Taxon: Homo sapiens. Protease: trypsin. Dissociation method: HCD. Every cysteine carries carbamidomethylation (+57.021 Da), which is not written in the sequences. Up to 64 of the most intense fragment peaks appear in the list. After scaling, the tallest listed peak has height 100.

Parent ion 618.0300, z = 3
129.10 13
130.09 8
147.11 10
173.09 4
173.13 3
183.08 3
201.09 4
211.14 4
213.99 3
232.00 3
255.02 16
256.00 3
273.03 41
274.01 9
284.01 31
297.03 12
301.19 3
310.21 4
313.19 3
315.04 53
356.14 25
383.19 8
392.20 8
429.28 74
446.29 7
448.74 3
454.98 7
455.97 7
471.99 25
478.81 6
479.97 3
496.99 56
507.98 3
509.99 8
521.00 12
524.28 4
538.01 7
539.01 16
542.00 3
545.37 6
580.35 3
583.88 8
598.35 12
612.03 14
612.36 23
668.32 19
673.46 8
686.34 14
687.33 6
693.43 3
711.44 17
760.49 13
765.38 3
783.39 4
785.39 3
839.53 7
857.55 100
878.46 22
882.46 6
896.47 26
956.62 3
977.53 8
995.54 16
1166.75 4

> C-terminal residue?
Lysine (K).

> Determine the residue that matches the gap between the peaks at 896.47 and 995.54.
Observed 99.07, residue mass 99.07, matched to valine (V).

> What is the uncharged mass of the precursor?
Neutral mass = 3 × (m/z − 1.00728) = 1851.068 Da.

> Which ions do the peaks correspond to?
147.11 [y1 +K] | 446.29 [y4 +SVI] | 545.37 [y5 +V] | 673.46 [y6 +K] | 760.49 [y7 +S] | 857.55 [y8 +P] | 429.28 [y8(2+)] | 956.62 [y9 +V] | 478.81 [y9(2+)] | 1166.75 [y11 +PL] | 583.88 [y11(2+)] | 201.09 [b2 +EA] | 686.34 [b6] | 783.39 [b7 +P] | 392.20 [b7(2+)] | 896.47 [b8 +L] | 448.74 [b8(2+)] | 995.54 [b9 +V] | 129.10 [y1-18] | 130.09 [y1-17] | 839.53 [y8-18] | 183.08 [b2-18] | 668.32 [b6-18] | 765.38 [b7-18] | 383.19 [b7-18(2+)] | 878.46 [b8-18] | 977.53 [b9-18] | 173.09 [a2] | 612.03 [prec-18(3+)] | 211.14 [int(IP)] | 310.21 [int(PLV)] | 313.19 [int(PSK)] | 612.36 [prec-18(3+)+i]

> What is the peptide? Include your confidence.
1. EAEDKIPLVPSKVSVIK (confidence 99%)

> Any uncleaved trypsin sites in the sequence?
Cleavage did not occur after K5 and K12; the total is 2.

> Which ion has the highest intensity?
m/z 857.55 is labelled y8, which refers to the last 8 residues (PSKVSVIK), charge 1+.